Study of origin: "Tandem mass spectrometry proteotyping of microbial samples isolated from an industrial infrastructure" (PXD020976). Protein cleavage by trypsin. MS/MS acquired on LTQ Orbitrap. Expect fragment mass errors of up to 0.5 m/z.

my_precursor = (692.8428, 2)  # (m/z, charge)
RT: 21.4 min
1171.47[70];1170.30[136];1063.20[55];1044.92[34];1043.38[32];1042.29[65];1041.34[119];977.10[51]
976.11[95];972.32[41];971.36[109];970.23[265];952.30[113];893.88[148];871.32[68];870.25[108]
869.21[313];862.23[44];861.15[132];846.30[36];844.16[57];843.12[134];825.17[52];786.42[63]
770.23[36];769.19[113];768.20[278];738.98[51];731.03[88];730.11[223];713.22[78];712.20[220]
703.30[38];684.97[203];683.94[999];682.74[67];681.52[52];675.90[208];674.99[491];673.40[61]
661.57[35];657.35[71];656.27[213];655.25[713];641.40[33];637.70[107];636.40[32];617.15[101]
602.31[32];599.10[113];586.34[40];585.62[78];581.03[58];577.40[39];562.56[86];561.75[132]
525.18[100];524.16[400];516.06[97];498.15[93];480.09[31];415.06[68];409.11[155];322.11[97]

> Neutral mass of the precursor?
1383.671 Da, the result of (m/z minus 1.00728) times 2.

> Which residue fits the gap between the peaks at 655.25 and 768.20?
Observed difference: 112.95. Matching residue: leucine or isoleucine (L/I). Residue mass: 113.08.

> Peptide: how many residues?
12 residues.

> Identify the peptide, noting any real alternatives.
1. LTEATTLMDSFR (confidence 99%)

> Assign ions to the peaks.
322.11: y2, 409.11: y3, 415.06: b4, 498.15: b5-18, 516.06: b5, 524.16: y4, 525.18: y4 M+1, 585.62: y10^2, 599.10: b6-18, 617.15: b6, 655.25: y5, 656.27: y5 M+1, 683.94: precursor-18^2, 712.20: b7-18, 713.22: b7-18 M+1, 730.11: b7, 731.03: b7 M+1, 768.20: y6, 769.19: y6 M+1, 843.12: b8-18, 844.16: b8-18 M+1, 861.15: b8, 862.23: b8 M+1, 869.21: y7, 870.25: y7 M+1, 952.30: y8-18, 970.23: y8, 971.36: y8 M+1, 976.11: b9, 977.10: b9 M+1, 1041.34: y9, 1042.29: y9 M+1, 1063.20: b10, 1170.30: y10, 1171.47: y10 M+1

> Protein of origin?
Fimbrial protein (pilE_2, A0ABN9I2D5, Ralstonia pickettii), residues 46 to 57.

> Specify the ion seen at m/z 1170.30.
The peak at m/z 1170.30 comes from y10, that is, the last 10 residues (EATTLMDSFR), charge 1+.